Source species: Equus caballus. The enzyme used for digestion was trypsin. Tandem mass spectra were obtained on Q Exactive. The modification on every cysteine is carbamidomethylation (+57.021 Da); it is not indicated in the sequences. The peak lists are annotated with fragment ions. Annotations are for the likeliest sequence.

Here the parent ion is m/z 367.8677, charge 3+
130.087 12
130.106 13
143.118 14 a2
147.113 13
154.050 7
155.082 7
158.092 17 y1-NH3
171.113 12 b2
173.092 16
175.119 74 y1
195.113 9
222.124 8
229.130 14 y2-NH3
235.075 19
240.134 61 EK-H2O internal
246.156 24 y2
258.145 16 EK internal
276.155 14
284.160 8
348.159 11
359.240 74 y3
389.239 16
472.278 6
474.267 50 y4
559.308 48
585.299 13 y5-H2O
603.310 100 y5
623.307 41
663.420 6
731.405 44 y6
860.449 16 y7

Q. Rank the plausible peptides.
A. {"LGAEKEDLAR": "99%"}

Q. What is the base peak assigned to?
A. The signal at m/z 603.310 corresponds to y5, namely the last 5 residues (EDLAR), charge 1+.

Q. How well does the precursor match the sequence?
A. Compared with the calculated m/z (367.8681), the error amounts to -1.2 ppm.